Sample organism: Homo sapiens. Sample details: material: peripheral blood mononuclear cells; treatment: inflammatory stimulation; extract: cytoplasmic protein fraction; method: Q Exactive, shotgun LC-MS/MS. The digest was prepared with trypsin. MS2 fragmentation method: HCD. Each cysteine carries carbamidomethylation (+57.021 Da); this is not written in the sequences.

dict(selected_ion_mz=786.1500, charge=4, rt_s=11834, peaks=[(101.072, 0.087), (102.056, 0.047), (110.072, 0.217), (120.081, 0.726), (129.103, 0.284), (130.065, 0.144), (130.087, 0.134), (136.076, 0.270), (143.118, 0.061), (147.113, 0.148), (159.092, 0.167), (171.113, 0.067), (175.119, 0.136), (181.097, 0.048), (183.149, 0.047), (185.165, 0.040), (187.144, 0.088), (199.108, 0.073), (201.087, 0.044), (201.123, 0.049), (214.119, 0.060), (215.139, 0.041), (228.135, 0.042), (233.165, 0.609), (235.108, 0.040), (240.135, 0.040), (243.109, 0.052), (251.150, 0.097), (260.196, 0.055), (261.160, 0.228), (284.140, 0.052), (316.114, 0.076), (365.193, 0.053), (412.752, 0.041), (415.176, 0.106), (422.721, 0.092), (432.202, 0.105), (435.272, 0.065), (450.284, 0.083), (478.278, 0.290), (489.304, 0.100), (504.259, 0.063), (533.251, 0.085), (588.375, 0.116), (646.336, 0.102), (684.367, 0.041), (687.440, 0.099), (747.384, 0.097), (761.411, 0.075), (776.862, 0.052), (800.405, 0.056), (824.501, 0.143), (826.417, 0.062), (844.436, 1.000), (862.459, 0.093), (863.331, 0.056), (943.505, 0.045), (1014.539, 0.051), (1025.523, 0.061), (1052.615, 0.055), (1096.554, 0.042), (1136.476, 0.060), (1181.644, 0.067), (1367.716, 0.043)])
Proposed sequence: FIVN[+0.9840]QEEKLNLDDSQWEDIHVVTGALK
Est. probability: 0.25
Other candidates: FIVNQEEKLN[+0.9840]LDDSQWEDIHVVTGALK (0.25); FIVNQEEKLNLDDSQWEDIHVVTGALK as its M+1 isotope (0.15); FIVNQ[+0.9840]EEKLNLDDSQWEDIHVVTGALK (0.15)
Labelled peaks for the first candidate: y1 +K at 147.113, y2 +L at 260.196, y5 +TGA at 489.304, y6 +V at 588.375, y7 +V at 687.440, y8 +H at 824.501, y8^2 at 412.752, y10 +DI at 1052.615, y11 +E at 1181.644, y12 +W at 1367.716, y12^2 at 684.367, b2 +FI at 261.160, y1-H2O at 129.103, y1-NH3 at 130.087, a2 at 233.165, immonium Q at 101.072, immonium E at 102.056, immonium H at 110.072, immonium F at 120.081, immonium W at 159.092
Likely interfering peptide: HLGGIPWTYAEDAVPTLTPCR, 3+, precursor 785.39. Ions: y1 at 175.119, b2 at 251.150, b4 at 365.193, y3 at 432.202, b5 at 478.278, y4 at 533.251, y5 at 646.336, y6 at 747.384, b7 at 761.411, y7 at 844.436, b8 at 862.459, y8 at 943.505, y9 at 1014.539, b9 at 1025.523, b10 at 1096.554